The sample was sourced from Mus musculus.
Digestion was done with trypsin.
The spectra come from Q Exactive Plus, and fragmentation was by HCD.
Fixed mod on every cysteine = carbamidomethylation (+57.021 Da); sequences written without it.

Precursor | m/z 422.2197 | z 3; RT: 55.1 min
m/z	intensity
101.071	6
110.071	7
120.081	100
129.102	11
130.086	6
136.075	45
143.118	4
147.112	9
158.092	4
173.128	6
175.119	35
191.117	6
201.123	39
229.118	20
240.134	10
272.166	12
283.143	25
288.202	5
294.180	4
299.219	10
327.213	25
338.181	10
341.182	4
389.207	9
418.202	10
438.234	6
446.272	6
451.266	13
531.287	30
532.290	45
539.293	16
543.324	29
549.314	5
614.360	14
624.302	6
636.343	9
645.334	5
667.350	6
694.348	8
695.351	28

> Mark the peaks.
175.119 is y1, 338.181 is y2, 451.266 is y3, 327.213 is b3, 539.293 is b5, 667.350 is b6, 158.092 is y1-NH3, 299.219 is a3, 101.071 is imm Q, 136.075 is imm Y

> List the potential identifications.
RGLPDQM[Oxidation]LYR
Match confidence: confident, 99%

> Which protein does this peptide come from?
Cytochrome c oxidase subunit 7A2-like, mitochondrial (Cox7a2l, Q61387), residues 76 to 85.

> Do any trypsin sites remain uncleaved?
The count is 1, after R1.

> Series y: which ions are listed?
y1, y2 and y3.